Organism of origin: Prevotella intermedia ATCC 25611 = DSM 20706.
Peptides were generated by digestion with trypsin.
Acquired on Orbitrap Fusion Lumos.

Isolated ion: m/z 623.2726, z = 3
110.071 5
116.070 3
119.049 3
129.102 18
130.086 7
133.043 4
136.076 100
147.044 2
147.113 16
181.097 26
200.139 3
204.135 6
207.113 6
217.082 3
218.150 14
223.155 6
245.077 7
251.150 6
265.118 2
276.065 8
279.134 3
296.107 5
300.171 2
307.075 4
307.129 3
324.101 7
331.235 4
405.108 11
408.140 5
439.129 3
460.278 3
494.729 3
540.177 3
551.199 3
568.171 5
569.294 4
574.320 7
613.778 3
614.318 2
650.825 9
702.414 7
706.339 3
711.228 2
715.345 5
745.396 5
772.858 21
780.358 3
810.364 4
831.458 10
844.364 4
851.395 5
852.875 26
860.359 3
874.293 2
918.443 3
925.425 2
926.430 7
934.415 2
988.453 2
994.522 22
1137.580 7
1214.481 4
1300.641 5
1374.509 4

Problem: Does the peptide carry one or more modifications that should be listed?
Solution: Yes. Modification list: carbamidomethylation on C2 and methylation on E6.

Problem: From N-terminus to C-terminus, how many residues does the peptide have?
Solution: Length: 14 residues.

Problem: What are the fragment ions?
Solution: 147.113 (y(1)+ +K); 218.150 (y(2)+ +A); 331.235 (y(3)+ +I); 460.278 (y(4)+ +E); 574.320 (y(5)+ +N); 702.414 (y(6)+ +K); 831.458 (y(7)+ +E); 994.522 (y(8)+ +Y); 1137.580 (y(9)+ +E[+14.0157]); 569.294 (y(9)++); 1300.641 (y(10)+ +Y); 650.825 (y(10)++); 715.345 (y(11)++ +E); 772.858 (y(12)++ +D); 852.875 (y(13)++ +C[+57.0215]); 324.101 (b(2)+ +YC[+57.0215]); 439.129 (b(3)+ +D); 568.171 (b(4)+ +E); 874.293 (b(6)+ +YE[+14.0157]); 129.102 (y(1)-H2O+); 130.086 (y(1)-NH3+); 200.139 (y(2)-H2O+); 706.339 (y(11)-H2O++); 844.364 (y(13)-NH3++); 296.107 (a(2)+); 540.177 (a(4)+); 217.082 (internal DE-CO); 245.077 (internal DE); 276.065 (internal C[+57.0215]D); 279.134 (internal YE[+14.0157]-CO); 307.129 (internal YE[+14.0157]); 405.108 (internal C[+57.0215]DE); 408.140 (internal DEY); 551.199 (internal DEYE[+14.0157]); 133.043 (immonium C(cam)); 136.076 (immonium Y)

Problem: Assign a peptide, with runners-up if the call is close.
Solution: YC[+57.0215]DEYE[+14.0157]YEKNEIAK [probable, 90%]

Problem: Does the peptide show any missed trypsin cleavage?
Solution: Number missed: 1, directly after K9.

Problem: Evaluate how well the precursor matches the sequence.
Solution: Calculated m/z 623.2733 implies an error of -1.2 ppm.